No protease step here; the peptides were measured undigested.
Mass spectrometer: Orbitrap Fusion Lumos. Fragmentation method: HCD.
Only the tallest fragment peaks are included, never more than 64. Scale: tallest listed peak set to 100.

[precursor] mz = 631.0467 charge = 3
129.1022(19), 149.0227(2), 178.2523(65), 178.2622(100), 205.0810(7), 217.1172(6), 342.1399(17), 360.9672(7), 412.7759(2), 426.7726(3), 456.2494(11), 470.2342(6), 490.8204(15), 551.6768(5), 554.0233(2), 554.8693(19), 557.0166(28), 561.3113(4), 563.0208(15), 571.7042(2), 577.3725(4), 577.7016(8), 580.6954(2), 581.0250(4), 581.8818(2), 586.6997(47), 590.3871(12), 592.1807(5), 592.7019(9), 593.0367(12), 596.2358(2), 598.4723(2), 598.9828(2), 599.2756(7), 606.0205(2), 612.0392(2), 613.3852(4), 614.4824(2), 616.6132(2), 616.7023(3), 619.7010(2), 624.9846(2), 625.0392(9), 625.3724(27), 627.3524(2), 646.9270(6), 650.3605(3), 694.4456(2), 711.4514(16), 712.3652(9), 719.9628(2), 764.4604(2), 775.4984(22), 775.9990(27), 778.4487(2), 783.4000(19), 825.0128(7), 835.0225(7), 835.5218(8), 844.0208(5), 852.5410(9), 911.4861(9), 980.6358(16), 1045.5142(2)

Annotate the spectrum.
205.0810,y2+
342.1399,y3+
426.7726,b8++
456.2494,y8++
470.2342,y4+
490.8204,b9++
554.8693,b10++
590.3871,b11++
599.2756,y5+
612.0392,y16+++
625.0392,prec-H2O+++
625.3724,prec-NH3+++
646.9270,b12++
711.4514,b13++
712.3652,y6+
775.4984,b14++
775.9990,b14++ M+1
783.4000,y7+
825.0128,y14++
835.0225,b15-H2O++
835.5218,b8-NH3+
844.0208,b15++
852.5410,b8+
911.4861,y8+
980.6358,b9+

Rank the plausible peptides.
GGQKVRLLKKALEKHAD
Estimated probability: 99%